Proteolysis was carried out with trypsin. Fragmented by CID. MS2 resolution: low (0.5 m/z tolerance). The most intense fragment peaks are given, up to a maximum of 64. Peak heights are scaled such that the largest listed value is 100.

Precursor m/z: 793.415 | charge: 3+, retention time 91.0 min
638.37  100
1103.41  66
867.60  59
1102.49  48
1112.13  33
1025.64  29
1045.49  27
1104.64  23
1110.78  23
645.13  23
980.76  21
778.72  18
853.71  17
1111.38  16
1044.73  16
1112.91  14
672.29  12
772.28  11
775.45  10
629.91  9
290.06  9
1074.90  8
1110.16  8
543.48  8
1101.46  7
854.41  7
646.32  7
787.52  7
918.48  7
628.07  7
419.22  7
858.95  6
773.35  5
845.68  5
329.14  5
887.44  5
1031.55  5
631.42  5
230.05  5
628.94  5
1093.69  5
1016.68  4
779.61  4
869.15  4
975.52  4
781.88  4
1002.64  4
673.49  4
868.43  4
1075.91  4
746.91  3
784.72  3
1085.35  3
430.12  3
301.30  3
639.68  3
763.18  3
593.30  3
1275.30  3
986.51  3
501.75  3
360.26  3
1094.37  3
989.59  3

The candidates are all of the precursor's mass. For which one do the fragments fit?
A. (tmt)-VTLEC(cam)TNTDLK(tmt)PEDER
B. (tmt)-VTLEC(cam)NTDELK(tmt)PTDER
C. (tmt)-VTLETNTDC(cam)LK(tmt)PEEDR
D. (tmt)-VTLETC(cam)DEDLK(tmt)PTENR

Choice C, (tmt)-VTLETNTDC(cam)LK(tmt)PEEDR.

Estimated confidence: very high, 99%
Fragment assignments: y2 (290.06), y3 (419.22), y5 (645.13), y6++ (501.75), y8++ (638.37), y12++ (853.71), y13++ (918.48), y15++ (1025.64), b1 (329.14), b2 (430.12), b4 (672.29), b6 (887.44), b8 (1103.41), b11++ (867.60), b13++ (980.76), b14++ (1045.49), b15++ (1102.49), y5 13C (646.32)